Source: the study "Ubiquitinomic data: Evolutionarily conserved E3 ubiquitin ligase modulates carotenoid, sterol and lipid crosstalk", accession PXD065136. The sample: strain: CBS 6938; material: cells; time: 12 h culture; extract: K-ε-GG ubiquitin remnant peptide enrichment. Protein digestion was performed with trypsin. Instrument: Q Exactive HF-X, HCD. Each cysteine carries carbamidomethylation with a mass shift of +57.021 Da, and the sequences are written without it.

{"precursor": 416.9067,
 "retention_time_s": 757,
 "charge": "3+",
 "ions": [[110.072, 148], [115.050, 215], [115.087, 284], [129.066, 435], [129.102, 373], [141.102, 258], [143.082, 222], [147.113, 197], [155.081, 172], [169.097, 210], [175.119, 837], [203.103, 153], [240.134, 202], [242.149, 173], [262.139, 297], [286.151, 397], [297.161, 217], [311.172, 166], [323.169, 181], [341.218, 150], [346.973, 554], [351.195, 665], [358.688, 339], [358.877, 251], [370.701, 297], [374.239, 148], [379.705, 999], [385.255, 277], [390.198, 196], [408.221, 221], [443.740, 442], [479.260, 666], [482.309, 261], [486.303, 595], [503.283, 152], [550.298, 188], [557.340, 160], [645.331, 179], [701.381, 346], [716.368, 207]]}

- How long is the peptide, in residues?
  13 residues in total.

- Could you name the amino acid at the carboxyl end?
  Lysine, written K.

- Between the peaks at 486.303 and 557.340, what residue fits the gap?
  For a gap of 71.037, the match is alanine (A), with residue mass 71.037.

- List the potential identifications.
    AAPAPAAAAAPK(+114.04)K, 0.99

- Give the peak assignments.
  115.087 a2
129.102 y1-H2O
143.082 b2
147.113 y1
240.134 b3
311.172 b4
408.221 b5
479.260 b6
486.303 y3
550.298 b7
557.340 y4